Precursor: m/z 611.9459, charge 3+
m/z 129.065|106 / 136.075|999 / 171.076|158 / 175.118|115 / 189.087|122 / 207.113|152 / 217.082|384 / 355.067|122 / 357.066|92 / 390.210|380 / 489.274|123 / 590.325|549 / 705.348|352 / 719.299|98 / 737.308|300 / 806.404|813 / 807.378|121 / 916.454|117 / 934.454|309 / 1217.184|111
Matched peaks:
* 175.118 = y1 +R
* 390.210 = y3 +SQ
* 489.274 = y4 +V
* 590.325 = y5 +T
* 705.348 = y6 +D
* 806.404 = y7 +T
* 934.454 = y8 +Q
* 217.082 = b2 +TD
* 737.308 = b7
* 916.454 = y8-H2O
* 719.299 = b7-H2O
* 189.087 = a2
* 136.075 = immonium Y
Proposed peptides: {"TDSFTNAYQTDTVSQR": "99%"}
Modified residues: none
Elemental formula: C76H116N22O31
Monoisotopic mass: 1832.8177 Da
Precursor mass error: -1.0 ppm
Explained intensity: 84%
Backbone bonds with an ion: 9 of 15
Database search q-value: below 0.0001
From protein: Arylsulfatase (CHLRE_10g431800v5, A8IB85)
Residues: 226-241
Protein's organism: Chlamydomonas reinhardtii

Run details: The sample derives from Chlamydomonas reinhardtii. Recorded for this sample: material: soluble secretome of mating gametes; extract: SDS-PAGE gel slice, tryptic digest. Proteolysis: trypsin. These spectra were measured on Orbitrap Fusion.